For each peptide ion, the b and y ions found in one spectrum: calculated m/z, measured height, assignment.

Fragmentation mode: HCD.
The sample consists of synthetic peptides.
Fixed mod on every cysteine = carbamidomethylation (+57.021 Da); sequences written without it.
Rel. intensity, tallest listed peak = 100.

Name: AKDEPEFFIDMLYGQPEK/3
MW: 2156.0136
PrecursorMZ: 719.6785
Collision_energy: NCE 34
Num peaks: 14
147.113 41 y1
200.139 7 b2
373.208 100 y3
444.209 10 b4
558.288 54 y5
721.352 77 y6
817.373 27 b7
834.436 39 y7
964.441 34 b8
965.476 25 y8
1077.525 7 b9
1080.503 27 y9
1192.552 25 b10
1323.593 13 b11

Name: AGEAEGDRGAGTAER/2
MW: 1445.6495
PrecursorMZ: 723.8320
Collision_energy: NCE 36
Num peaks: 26
129.066 13 b2
175.119 92 y1
258.108 49 b3
304.162 6 y2
329.146 17 b4
375.199 8 y3
409.217 100 y8++
466.731 2 y9++
476.246 3 y4
495.242 65 y10++
533.268 17 y5
536.736 2 b12++
559.763 5 y11++
595.281 64 y12++
604.305 9 y6
630.237 3 b7
659.803 2 y13++
661.326 45 y7
688.313 5 y14++
786.338 13 b8
843.359 2 b9
914.396 5 b10
971.418 7 b11
1072.465 9 b12
1143.503 11 b13
1272.545 32 b14

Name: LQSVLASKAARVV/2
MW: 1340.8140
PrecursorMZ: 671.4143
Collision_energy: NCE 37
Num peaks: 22
118.086 1 y1
242.150 64 b2
322.216 2 y6++
329.182 33 b3
365.732 4 y7++
373.256 5 y3
401.251 7 y8++
428.250 6 b4
444.293 9 y4
457.793 13 y9++
507.327 6 y10++
515.330 29 y5
550.843 13 y11++
563.341 2 b11++
614.872 8 y12++
643.425 20 y6
730.457 57 y7
801.494 91 y8
914.578 93 y9
1013.647 21 y10
1100.679 100 y11
1228.737 3 y12

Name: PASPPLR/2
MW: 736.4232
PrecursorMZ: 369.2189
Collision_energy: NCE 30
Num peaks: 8
169.097 51 b2
175.119 33 y1
241.658 7 y4++
256.129 19 b3
385.256 22 y3
482.309 60 y4
569.341 100 y5
640.378 92 y6